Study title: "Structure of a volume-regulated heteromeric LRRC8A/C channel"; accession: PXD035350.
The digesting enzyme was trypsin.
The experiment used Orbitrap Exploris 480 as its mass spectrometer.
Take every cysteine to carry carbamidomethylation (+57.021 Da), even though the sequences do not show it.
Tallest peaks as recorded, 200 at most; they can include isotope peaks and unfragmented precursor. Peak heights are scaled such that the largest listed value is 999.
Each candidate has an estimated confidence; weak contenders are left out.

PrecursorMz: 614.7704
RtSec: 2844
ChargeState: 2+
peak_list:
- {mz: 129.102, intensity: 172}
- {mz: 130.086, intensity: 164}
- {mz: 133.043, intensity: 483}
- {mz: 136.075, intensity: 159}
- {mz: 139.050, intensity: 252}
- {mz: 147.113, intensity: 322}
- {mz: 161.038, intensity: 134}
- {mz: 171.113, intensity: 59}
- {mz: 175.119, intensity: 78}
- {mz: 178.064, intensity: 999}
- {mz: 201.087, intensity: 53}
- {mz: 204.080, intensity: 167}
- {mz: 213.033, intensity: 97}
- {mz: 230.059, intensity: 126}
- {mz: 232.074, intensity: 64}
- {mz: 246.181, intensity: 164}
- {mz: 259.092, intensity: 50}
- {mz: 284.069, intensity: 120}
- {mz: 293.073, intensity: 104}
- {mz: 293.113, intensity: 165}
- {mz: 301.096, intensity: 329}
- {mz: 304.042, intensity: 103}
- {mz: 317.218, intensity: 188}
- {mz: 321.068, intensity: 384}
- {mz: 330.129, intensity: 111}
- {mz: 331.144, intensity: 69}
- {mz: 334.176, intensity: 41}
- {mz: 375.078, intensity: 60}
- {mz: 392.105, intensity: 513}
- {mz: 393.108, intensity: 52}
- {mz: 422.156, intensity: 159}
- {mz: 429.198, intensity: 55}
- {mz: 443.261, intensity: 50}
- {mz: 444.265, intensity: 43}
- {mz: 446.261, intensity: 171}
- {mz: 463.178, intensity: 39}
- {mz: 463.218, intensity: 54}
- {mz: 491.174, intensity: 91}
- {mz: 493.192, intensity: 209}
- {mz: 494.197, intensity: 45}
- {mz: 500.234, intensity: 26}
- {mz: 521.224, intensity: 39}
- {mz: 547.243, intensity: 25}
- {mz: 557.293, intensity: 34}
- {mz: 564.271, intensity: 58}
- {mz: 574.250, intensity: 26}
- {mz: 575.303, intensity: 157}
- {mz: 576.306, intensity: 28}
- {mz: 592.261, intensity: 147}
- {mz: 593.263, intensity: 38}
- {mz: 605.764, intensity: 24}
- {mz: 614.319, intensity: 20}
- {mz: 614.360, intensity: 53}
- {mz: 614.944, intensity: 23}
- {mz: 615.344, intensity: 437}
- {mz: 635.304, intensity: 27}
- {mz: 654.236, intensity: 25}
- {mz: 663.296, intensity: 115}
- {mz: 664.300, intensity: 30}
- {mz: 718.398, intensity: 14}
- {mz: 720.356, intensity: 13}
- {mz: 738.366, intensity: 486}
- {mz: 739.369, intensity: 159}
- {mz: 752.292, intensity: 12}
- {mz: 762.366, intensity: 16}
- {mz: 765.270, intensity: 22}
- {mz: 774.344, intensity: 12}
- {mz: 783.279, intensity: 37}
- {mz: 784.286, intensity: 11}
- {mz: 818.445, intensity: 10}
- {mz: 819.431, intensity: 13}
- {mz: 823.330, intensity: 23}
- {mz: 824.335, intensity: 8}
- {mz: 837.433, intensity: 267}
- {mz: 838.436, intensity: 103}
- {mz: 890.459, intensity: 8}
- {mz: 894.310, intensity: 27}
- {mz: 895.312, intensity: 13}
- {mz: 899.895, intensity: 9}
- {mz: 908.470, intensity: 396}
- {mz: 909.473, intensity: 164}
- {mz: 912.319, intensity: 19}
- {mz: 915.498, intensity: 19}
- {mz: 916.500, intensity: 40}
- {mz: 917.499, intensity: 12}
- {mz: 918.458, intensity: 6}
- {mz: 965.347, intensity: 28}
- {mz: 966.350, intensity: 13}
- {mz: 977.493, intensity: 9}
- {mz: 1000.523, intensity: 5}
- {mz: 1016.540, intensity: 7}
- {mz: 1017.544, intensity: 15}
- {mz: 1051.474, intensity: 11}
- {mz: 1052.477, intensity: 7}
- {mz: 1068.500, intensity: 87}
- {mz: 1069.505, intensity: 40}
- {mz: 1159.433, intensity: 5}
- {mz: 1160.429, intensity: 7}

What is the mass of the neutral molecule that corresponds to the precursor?
It comes to 1227.526 Da, via (m/z − 1.00728) × 2.

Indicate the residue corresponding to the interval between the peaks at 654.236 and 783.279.
Observed 129.043, residue mass 129.043, matched to glutamate (E).

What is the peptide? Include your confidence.
#1 CCAVYEEAVK (confident, 99%)

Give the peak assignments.
mz,ion
392.105,b(3)
738.366,y(6)
133.043,a(1)
908.470,y(8)
321.068,b(2)
147.113,y(1)
837.433,y(7)
493.192,YEEA internal
317.218,y(3)
129.102,y(1)-H2O
446.261,y(4)
204.080,CA-CO internal
293.113,YE internal
130.086,y(1)-NH3
246.181,y(2)
909.473,y(8) M+1
136.075,immonium Y
739.369,y(6) M+1
422.156,YEE internal
575.303,y(5)
330.129,EEA internal
293.073,a(2)
838.436,y(7) M+1
491.174,b(4)
1068.500,y(9)
331.144,CAV internal
232.074,CA internal
171.113,AV internal
429.198,EEAV internal
463.218,AVYE internal
201.087,EA internal
393.108,b(3) M+1
259.092,EE internal
494.197,YEEA internal M+1
334.176,AVY internal
1069.505,y(9) M+1
521.224,VYEE internal
463.178,a(4)
783.279,b(6)
557.293,y(5)-H2O
576.306,y(5) M+1
965.347,b(8)-H2O
894.310,b(7)-H2O
654.236,b(5)
605.764,parent-H2O^2
765.270,b(6)-H2O
912.319,b(7)
966.350,b(8)-H2O M+1
819.431,y(7)-H2O
895.312,b(7)-H2O M+1
720.356,y(6)-H2O
784.286,b(6) M+1
1051.474,y(9)-NH3
890.459,y(8)-H2O
1052.477,y(9)-NH3 M+1

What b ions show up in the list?
b2, b3, b4, b5, b6 and b7.

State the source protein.
U3 small nucleolar RNA-associated protein 6 homolog (UTP6, Q9NYH9, Homo sapiens), residues 309 to 318 (other genes whose proteins hold it: 1).

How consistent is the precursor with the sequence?
The expected m/z is 614.7705, making the error -0.1 ppm.